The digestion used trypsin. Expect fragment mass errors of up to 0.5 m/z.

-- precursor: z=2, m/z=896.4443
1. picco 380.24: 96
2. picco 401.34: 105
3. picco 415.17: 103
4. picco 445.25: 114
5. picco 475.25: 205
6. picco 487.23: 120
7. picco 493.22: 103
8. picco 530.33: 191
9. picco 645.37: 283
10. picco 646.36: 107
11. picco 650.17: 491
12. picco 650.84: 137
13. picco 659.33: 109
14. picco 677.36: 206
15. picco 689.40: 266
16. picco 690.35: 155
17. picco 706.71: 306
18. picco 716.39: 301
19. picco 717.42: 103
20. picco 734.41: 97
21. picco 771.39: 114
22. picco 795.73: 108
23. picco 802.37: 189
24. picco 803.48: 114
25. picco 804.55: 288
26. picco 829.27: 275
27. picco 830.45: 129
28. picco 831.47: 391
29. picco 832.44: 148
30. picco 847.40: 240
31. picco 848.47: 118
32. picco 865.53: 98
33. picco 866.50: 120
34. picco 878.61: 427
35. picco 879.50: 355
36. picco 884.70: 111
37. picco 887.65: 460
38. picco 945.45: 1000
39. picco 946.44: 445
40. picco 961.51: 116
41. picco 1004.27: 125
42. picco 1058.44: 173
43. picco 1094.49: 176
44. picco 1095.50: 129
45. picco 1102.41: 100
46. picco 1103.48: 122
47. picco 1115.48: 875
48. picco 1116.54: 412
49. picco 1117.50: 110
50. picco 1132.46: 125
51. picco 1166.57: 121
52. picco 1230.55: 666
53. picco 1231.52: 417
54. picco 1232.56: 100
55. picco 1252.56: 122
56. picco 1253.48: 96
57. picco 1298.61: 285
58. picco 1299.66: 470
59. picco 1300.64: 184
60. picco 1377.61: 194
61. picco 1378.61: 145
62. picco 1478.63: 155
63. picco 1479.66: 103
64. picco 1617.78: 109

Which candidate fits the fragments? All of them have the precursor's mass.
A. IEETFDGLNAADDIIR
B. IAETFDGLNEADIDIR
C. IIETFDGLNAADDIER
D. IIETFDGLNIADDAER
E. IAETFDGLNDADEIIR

Final answer: E, IAETFDGLNDADEIIR.

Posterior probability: 99%
Annotated peaks:
401.34  y3
530.33  y4
645.37  y5
716.39  y6
831.47  y7
945.45  y8
1115.48  y10
1230.55  y11
1377.61  y12
689.40  y12++
1478.63  y13
804.55  y14++
415.17  b4
677.36  b6
734.41  b7
847.40  b8
961.51  b9
1617.78  b15
659.33  b6-H2O
1058.44  b10-H2O or y9
887.65  p-H2O++
646.36  y5 13C
717.42  y6 13C
832.44  y7 13C
848.47  b8 13C
946.44  y8 13C
1116.54  y10 13C
1231.52  y11 13C
1378.61  y12 13C
1479.66  y13 13C